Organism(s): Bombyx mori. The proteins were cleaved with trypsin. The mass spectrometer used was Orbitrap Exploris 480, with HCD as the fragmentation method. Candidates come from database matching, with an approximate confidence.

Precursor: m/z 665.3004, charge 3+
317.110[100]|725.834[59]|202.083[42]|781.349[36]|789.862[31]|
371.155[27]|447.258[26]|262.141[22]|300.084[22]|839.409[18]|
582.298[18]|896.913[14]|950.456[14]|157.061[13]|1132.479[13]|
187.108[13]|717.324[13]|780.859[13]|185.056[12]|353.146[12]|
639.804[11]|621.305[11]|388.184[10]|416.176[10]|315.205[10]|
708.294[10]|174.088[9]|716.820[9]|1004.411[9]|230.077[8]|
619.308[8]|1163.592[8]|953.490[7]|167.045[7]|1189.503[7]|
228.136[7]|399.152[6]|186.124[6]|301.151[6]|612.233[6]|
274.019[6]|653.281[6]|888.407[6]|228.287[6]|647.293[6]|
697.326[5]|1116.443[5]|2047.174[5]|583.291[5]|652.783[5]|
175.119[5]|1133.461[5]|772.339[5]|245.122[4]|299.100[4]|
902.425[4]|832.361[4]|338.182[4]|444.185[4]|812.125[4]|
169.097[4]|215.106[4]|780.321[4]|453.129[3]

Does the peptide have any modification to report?
No, there is none to report.

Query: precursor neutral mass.
With 1.00728 as the proton mass, (m/z − 1.00728) × 3 = 1992.879 Da.

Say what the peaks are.
y2 +DK 262.141; y4 +GK 447.258; y6 +GD 619.308; y9 +PAY 950.456; y11 +GR 1163.592; y11(2+) 582.298; y12(2+) +D 639.804; y13(2+) +D 697.326; y14(2+) +G 725.834; y15(2+) +Q 789.862; y16(2+) +V 839.409; y17(2+) +D 896.913; b2 +SN 202.083; b3 +D 317.110; b4 +V 416.176; b14(2+) 716.820; y3-NH3(2+) 187.108; y6-H2O(2+) 301.151; y14-NH3(2+) 717.324; y15-H2O(2+) 780.859; y15-NH3(2+) 781.349; y17-NH3(2+) 888.407; b2-NH3 185.056; b3-H2O 299.100; b3-NH3 300.084; b4-NH3 399.152; b14-NH3(2+) 708.294; a2 174.088; a4 388.184; internal PA 169.097; internal GK 186.124; internal VQ 228.136; internal ND 230.077; internal DDGR 444.185

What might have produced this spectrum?
1. SNDVQGDDGRPAYGDGKDK [secure]

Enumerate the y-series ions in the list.
y2, y4, y6, y9, y11, y12, y13, y14, y15, y16 and y17.

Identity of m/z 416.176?
The m/z 416.176 peak is b4, meaning the first 4 residues (SNDV), charge 1+.

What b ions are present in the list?
b2, b3, b4 and b14.